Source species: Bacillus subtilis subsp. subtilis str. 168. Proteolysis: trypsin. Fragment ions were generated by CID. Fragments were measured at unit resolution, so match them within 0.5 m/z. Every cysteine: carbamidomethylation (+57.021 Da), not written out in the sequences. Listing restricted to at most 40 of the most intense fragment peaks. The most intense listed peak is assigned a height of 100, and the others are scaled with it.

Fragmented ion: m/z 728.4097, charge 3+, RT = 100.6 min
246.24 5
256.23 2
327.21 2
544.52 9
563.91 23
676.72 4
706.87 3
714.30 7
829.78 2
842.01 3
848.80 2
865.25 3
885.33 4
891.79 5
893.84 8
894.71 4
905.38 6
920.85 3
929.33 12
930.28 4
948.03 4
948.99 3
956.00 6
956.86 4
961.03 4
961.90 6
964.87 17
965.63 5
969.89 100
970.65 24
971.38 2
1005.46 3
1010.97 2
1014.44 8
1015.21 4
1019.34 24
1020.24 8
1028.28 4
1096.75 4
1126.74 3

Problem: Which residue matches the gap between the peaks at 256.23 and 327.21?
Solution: The spacing of 70.98 matches alanine (A), whose residue mass is 71.04.

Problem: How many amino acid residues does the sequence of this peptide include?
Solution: Residues: 21.

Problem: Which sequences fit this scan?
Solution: [+43.0058]-IVAAGSGRVLESGERVALEVK - 0.85 or other - 0.15

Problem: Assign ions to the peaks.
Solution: 246.24 = y(2); 256.23 = b(2); 327.21 = b(3); 544.52 = y(10) 2+; 865.25 = y(16) 2+; 893.84 = y(17) 2+; 929.33 = y(18) 2+; 964.87 = y(19) 2+; 969.89 = b(19) 2+; 1019.34 = b(20) 2+; 1096.75 = b(11)

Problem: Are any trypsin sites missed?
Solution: Missed cleavages: 2; C-terminal to R8 and R15.

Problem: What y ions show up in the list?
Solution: y2, y10, y16, y17, y18 and y19.

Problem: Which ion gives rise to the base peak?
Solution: m/z 969.89: b(19) 2+, the first 19 residues (IVAAGSGRVLESGERVALE), charge 2+.

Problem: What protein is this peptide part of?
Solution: Co-chaperonin GroES (groES, P28599), residues 39 to 59.